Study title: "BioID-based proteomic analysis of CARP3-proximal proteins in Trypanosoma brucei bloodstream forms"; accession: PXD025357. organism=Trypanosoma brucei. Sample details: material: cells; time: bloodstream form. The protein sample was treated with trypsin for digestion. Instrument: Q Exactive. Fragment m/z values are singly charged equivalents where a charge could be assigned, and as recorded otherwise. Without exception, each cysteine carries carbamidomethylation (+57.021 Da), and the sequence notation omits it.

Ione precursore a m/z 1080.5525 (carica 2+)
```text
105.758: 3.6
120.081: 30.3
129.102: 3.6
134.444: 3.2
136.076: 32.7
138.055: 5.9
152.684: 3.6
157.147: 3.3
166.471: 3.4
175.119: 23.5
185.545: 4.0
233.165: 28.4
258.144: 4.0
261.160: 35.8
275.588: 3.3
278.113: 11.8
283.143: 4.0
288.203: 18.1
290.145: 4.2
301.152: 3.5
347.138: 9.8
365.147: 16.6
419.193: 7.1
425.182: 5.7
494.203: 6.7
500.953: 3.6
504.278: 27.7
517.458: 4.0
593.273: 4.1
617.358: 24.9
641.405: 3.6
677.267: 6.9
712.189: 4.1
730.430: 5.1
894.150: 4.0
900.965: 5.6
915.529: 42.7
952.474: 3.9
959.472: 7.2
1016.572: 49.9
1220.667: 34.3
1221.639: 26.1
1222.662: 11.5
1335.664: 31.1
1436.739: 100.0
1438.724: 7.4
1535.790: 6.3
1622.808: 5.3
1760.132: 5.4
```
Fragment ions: y1 +R 175.119 | y2 +I 288.203 | y4 +SE 504.278 | y5 +L 617.358 | y8 +GQI 915.529 | y9 +T 1016.572 | y11 +GF 1220.667 | y13 +TD 1436.739 | y14 +V 1535.790 | b2 +IF 261.160 | a2 233.165 | internal-YN 278.113 | internal-NSV 301.152 | internal-YNS-H2O 347.138 | internal-YNS 365.147 | internal-FYN 425.182 | immonium F 120.081 | immonium Y 136.076
Candidate peptides:
#1 IFYNSVTDGFTGQILSEIR | firm, 99%
Modifications: none | Theoretical neutral mass: 2159.0899 Da | Error: +0.3 ppm | Share of listed intensity explained: 72% | Bonds covered: 10 of 18 | Protein: Ubiquitin carboxyl-terminal hydrolase, putative (Tb11.01.4060, Q382V7) | Protein positions: 300-318 | Organism: Trypanosoma brucei